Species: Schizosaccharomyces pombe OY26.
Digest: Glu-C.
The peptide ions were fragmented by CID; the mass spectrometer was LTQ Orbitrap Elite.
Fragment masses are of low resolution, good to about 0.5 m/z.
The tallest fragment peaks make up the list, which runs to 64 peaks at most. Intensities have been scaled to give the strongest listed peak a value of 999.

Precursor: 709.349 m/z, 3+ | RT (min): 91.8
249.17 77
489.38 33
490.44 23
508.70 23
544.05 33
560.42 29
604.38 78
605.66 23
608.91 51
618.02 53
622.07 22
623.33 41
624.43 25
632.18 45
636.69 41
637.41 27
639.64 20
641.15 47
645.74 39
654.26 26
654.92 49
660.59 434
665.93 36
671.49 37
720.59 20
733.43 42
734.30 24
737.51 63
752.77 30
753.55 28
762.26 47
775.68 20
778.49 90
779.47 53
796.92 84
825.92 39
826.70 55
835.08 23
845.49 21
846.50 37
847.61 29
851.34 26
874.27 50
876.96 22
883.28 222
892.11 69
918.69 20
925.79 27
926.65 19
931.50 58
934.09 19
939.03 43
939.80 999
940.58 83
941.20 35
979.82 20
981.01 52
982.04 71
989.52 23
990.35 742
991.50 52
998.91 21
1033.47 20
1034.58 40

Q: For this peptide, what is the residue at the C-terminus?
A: That is glutamate (E).

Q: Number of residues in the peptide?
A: Length: 18 residues.

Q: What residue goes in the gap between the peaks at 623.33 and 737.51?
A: That is a gap of 114.18, so it matches asparagine (N) (residue mass 114.04).

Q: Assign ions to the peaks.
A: 249.17 is y2, 604.38 is y5, 623.33 is b5, 660.59 is b17^3+, 733.43 is y6, 734.30 is y6 13C, 737.51 is b6, 846.50 is y7, 883.28 is b15^2+, 939.80 is b16^2+, 990.35 is b17^2+

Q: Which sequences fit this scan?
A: SFKIFNPEDSDLEKNITE
Conf.: near certain, 99%

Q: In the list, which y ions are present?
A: y2, y5, y6 and y7.